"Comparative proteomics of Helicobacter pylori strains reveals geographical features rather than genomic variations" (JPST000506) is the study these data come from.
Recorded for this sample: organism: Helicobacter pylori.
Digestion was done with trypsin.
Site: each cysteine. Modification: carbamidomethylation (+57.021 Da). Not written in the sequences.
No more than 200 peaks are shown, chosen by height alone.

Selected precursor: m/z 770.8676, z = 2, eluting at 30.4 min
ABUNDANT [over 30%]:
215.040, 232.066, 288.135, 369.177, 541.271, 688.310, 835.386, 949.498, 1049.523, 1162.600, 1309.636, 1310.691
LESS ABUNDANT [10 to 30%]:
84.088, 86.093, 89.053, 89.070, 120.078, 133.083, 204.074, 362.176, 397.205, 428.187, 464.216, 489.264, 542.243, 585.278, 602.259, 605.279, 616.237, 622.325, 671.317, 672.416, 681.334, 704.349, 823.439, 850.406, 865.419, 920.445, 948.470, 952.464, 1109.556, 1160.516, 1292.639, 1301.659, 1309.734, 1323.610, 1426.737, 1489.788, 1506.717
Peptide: ACFLTLFFSGYSK (high, 99%)
Modified residues: only the fixed ones
Formula: C74H105N15O19S
Mass error: -14.6 ppm
Share of listed intensity explained: 29%
Bond coverage: 6 of 12
Neutral mass: 1539.721 Da
Peaks accounted for: 397.205 -> y3 | 688.310 -> y6 | 835.386 -> y7 | 948.470 -> y8 | 1049.523 -> y9 | 1162.600 -> y10 | 1292.639 -> y11-NH3 | 204.074 -> a2 | 86.093 -> imm(L/I) | 120.078 -> imm(F)